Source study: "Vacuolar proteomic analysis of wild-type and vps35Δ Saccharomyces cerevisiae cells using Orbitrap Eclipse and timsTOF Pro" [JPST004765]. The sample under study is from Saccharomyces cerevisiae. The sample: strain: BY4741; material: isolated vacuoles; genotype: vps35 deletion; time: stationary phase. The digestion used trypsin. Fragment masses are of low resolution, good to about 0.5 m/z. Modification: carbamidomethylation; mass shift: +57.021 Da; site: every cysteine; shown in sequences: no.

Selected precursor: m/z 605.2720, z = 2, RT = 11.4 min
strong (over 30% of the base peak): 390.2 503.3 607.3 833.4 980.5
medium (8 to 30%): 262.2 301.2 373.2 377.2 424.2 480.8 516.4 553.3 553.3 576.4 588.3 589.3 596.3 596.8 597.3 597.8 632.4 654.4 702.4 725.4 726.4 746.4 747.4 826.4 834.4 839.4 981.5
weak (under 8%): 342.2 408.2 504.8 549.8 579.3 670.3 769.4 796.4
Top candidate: NDFSNELQDK
Probability: 99%
Other possibilities: nothing close
PTMs: none
Monoisotopic mass: 1208.5309 Da
Error: -1.2 ppm
Share of listed intensity explained: 46%
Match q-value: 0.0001
Source protein: Protein MUK1 (MUK1, Q02866)
Taxon: Saccharomyces cerevisiae
Marked peaks: 262.2 (y2); 390.2 (y3); 503.3 (y4); 632.4 (y5); 746.4 (y6); 833.4 (y7); 980.5 (y8); 377.2 (b3); 373.2 (y3-NH3); 408.2 (y7-H2O(2+)); 596.3 (p-H2O(2+)); 747.4 (y6 M+1); 834.4 (y7 M+1); 981.5 (y8 M+1)